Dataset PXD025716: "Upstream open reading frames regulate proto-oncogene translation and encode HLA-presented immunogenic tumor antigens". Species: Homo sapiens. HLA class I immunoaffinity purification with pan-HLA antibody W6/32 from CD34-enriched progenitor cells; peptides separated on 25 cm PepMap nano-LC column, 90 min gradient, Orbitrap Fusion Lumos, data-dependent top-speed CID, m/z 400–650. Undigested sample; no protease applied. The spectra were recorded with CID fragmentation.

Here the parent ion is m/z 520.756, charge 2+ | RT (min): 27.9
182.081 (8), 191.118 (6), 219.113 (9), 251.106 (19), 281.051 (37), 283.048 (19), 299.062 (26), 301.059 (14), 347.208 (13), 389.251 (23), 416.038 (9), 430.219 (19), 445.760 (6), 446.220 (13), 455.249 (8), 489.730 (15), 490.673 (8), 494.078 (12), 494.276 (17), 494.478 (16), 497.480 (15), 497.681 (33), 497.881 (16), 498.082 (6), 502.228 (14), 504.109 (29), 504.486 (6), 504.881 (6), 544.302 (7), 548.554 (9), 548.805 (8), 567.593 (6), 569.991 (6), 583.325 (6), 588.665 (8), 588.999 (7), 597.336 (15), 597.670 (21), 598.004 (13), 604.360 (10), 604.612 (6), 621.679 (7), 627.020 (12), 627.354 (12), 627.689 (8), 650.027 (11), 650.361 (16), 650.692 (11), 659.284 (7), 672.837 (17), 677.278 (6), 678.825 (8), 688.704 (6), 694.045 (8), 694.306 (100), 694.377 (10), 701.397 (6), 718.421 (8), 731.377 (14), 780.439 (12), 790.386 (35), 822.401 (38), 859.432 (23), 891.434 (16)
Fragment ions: y1 +Y 182.08; y6 694.31; y7 +K 822.40; b2 +FA 219.11; b3 +K 347.21; b7 731.38; b8 +Q 859.43; b8++ 430.22; y6-NH3 677.28; a2 191.12
Plausible peptides:
* FAKPGTEQY - 99%
Formula: C48H69N11O15; Theoretical neutral mass: 1039.4975 Da; Bond coverage: 4 of 8; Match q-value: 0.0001; Taxon: Homo sapiens; Order not shown by the fragments: F1-A2, P4-E7